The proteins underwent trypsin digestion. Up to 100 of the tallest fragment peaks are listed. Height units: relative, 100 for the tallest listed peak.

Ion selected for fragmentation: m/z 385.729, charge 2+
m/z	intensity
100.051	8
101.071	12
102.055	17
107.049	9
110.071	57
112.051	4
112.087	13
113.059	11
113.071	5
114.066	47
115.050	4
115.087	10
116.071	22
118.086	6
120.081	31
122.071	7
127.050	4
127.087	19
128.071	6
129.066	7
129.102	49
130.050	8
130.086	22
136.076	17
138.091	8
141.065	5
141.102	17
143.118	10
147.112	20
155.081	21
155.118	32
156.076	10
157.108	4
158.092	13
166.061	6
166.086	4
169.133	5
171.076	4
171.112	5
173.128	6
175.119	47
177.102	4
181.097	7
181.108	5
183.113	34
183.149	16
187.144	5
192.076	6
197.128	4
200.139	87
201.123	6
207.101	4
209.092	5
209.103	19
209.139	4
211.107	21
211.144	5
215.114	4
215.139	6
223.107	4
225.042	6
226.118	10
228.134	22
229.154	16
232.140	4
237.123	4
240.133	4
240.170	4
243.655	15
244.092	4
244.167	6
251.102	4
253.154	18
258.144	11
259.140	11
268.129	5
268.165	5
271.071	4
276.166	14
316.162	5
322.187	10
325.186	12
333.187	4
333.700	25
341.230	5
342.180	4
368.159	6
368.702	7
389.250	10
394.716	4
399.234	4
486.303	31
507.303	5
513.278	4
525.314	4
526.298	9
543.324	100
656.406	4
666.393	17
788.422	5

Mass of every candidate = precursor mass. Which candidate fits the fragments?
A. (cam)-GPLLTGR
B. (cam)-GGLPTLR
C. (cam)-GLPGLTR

(cam)-GLPGLTR, choice C.

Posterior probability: 0.85
Peak assignments: 112.087 [R-NH3 immonium]; 115.050 [b1]; 157.108 [y1-H2O]; 158.092 [y1-NH3]; 175.119 [y1]; 200.139 [a2]; 228.134 [b2]; 259.140 [y2-NH3]; 268.165 [internal LPG]; 276.166 [y2]; 325.186 [b3]; 389.250 [y3]; 525.314 [y5-H2O]; 526.298 [y5-NH3]; 543.324 [y5]; 656.406 [y6]